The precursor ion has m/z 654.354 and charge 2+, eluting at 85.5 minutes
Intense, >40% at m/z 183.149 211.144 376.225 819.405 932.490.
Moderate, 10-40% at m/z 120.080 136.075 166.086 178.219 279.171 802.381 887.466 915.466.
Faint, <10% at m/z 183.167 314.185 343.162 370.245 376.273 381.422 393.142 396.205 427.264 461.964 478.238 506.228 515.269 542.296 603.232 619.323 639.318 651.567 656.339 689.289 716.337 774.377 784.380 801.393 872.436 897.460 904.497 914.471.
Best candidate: AK[GG]IDNYIPIF
Estimated confidence: very high
Chemical formula: C62H94N14O17 | Calculated monoisotopic mass: 1306.6921 Da | Share of listed intensity explained: 82% | Cleavages seen: 8 of 9 | Organism: Homo sapiens | Observed mass: 1306.693 Da
Identified fragments:
* 120.080 = imm. F
* 136.075 = imm. Y
* 166.086 = y1
* 183.149 = internal-IP-28
* 211.144 = internal-IP
* 279.171 = y2
* 314.185 = b2
* 343.162 = internal-IDN
* 376.225 = y3
* 393.142 = internal-DNY
* 427.264 = b3
* 506.228 = internal-IDNY
* 515.269 = b8(2+)
* 542.296 = b4
* 639.318 = b5-17
* 656.339 = b5
* 801.393 = b6-18
* 802.381 = b6-17
* 819.405 = b6
* 904.497 = a7
* 914.471 = b7-18
* 915.466 = b7-17
* 932.490 = b7

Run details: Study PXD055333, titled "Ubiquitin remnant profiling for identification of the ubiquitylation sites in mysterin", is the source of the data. The sample analysed here came from Homo sapiens. Conditions of this sample: strain: HEK293T; material: cells; genotype: mysterin RING finger and ATPase mutant (H4014N/K2426A/K2775A) overexpression; extract: K-ε-GG ubiquitin remnant peptide enrichment. The peptides come from proteins digested with trypsin. The mass spectrometer used was Orbitrap Fusion Lumos, with HCD as the fragmentation method.